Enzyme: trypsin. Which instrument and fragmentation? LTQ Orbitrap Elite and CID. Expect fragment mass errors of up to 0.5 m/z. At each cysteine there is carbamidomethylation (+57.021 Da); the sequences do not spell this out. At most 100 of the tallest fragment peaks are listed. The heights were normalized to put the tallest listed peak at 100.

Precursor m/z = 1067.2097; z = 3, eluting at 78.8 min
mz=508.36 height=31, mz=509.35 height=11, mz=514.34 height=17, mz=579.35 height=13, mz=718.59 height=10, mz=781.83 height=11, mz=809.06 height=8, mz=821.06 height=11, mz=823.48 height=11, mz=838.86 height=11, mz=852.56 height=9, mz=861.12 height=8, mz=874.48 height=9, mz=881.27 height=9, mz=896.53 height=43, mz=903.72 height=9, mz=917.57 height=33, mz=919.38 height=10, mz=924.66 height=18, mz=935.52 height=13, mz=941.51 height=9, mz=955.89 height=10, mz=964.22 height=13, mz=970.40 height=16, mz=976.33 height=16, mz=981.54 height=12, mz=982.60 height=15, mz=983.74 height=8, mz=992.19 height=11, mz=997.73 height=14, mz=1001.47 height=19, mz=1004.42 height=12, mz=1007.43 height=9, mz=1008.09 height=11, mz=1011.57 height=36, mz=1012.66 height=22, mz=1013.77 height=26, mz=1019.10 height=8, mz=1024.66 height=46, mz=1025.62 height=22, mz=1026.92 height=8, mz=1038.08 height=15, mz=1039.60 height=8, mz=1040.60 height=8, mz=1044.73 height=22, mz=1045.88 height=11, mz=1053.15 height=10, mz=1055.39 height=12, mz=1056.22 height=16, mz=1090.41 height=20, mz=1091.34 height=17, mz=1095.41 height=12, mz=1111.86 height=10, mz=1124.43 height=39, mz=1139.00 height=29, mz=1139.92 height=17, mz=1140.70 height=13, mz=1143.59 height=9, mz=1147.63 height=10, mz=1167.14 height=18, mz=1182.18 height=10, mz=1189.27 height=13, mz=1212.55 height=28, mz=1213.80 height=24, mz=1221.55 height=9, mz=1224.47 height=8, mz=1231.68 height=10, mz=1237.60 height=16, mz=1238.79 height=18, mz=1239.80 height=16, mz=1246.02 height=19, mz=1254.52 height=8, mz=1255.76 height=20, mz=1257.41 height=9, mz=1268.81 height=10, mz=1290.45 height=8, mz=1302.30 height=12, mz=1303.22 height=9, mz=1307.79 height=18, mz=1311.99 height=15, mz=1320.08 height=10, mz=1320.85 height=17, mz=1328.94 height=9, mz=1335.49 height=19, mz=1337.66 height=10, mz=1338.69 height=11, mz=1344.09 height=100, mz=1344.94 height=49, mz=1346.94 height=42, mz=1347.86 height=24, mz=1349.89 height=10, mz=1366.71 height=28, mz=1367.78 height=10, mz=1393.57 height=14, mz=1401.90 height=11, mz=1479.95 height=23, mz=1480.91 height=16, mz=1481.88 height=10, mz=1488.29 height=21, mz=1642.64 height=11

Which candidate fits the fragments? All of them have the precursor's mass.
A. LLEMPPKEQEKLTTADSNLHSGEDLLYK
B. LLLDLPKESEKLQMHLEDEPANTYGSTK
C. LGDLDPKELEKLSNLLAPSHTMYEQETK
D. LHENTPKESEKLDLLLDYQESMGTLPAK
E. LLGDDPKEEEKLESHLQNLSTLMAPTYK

LLGDDPKEEEKLESHLQNLSTLMAPTYK, option E. Compare the matched b and y ions: 7 for A, 5 for B, 8 for C, 5 for D and 24 for E.

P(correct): 99%
Peak assignments: 508.36 is y4, 579.35 is y5, 823.48 is y7, 1011.57 is y9, 1238.79 is y11, 1366.71 is y12, 1479.95 is y13, 809.06 is y14^2, 1344.09 is y23^2, 896.53 is y23^3, 514.34 is b5, 861.12 is b15^2, 981.54 is b17^2, 1189.27 is b21^2, 1346.94 is b24^2, 1237.60 is b11-NH3, 509.35 is y4 M+1, 1012.66 is y9 M+1, 1239.80 is y11 M+1, 1480.91 is y13 M+1